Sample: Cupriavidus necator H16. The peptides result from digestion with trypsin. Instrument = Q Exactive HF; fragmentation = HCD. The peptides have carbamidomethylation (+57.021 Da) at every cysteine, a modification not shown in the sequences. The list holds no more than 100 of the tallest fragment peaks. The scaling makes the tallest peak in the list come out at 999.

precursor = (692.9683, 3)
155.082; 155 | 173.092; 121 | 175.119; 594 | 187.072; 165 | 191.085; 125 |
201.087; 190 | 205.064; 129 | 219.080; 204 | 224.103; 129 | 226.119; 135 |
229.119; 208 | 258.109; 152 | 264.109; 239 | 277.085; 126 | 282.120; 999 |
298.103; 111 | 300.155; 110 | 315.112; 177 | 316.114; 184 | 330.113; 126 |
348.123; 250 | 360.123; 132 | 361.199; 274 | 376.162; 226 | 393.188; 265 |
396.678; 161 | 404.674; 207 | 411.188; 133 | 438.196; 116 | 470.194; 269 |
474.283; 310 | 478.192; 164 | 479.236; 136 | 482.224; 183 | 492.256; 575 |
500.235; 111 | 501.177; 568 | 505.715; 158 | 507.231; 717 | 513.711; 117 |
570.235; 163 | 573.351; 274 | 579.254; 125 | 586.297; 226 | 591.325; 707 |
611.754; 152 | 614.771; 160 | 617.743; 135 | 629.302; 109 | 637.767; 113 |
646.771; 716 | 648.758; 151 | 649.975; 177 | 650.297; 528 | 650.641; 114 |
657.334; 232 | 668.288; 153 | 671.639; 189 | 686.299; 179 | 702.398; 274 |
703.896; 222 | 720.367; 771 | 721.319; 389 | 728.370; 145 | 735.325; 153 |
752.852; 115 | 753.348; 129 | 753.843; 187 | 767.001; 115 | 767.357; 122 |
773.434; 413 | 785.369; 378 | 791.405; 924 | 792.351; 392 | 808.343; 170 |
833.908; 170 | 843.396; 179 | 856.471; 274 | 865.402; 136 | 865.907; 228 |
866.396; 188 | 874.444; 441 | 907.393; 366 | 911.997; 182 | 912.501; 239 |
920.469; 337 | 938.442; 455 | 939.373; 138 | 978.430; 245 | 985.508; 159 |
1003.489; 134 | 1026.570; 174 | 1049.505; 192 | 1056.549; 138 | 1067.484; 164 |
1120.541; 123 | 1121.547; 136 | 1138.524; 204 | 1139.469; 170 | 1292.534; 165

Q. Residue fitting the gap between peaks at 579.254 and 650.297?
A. The match is alanine (A): gap 71.043, residue mass 71.037.

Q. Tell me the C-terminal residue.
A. The residue is arginine (R).

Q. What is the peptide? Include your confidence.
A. EGELAGEVPGCADAAAM(ox)QER (0.99)

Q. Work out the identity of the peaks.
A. 175.119 = y1 +R; 579.254 = y4 +M(ox)QE; 650.297 = y5 +A; 907.393 = y8 +DAA; 978.430 = y9 +A; 1292.534 = y12 +PGC; 646.771 = y12 2+; 187.072 = b2 +EG; 316.114 = b3 +E; 500.235 = b5 +LA; 686.299 = b7 +GE; 785.369 = b8 +V; 586.297 = y5-CH4SO; 657.334 = y6-CH4SO; 728.370 = y7-CH4SO; 843.396 = y8-CH4SO; 614.771 = y12-CH4SO 2+; 637.767 = y12-H2O 2+; 298.103 = b3-H2O; 411.188 = b4-H2O; 482.224 = b5-H2O; 668.288 = b7-H2O; 767.357 = b8-H2O; 671.639 = p-CH4SO 3+; 258.109 = int AGE; 300.155 = int GEL; 315.112 = int PGC; 501.177 = int PGCAD

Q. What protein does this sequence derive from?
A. ABC-type transporter, ATPase component: CUT2 family, fructose specific (frcA, Q0K139), residues 495 to 514 (other genes whose proteins hold it: 1).

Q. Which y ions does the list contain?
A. y1, y4, y5, y8, y9 and y12.

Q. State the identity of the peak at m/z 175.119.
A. The ion observed at m/z 175.119 is y1. It represents the last residue (R), charge 1+.